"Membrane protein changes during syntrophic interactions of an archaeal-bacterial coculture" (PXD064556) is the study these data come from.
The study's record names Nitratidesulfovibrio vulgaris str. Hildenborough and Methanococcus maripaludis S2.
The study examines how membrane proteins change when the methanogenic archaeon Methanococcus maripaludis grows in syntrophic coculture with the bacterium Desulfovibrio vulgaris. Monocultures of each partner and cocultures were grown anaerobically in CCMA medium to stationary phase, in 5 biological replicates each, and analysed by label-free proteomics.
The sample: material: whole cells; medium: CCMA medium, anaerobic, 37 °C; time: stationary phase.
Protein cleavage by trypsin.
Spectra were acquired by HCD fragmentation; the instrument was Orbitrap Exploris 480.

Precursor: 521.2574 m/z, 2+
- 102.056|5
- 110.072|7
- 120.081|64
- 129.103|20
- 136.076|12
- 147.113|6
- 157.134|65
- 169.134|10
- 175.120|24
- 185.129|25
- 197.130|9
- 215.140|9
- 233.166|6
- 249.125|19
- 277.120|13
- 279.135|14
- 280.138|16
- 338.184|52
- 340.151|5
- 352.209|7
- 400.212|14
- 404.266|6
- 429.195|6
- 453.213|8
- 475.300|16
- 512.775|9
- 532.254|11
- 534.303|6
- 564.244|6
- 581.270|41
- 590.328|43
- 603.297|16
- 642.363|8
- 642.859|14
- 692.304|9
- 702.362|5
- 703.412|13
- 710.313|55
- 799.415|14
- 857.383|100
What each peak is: y1 at 175.120, y2 at 338.184, y3 at 453.213, y4 at 581.270, y5 at 710.313, y6 at 857.383, y6^2 at 429.195, b2 at 185.129, y4-NH3 at 564.244, y5-H2O at 692.304, a2 at 157.134, internal-FE-CO at 249.125, internal-FE at 277.120, imm. E at 102.056, imm. F at 120.081, imm. Y at 136.076
Rank 1: ALFEQDYR (99%)
Elemental formula: C47H68N12O15
Calculated mass: 1040.4927 Da
Source protein: Ech hydrogenase, subunit EchD, putative (DVU_0431, Q72EY7)
Measured neutral mass: 1040.500 Da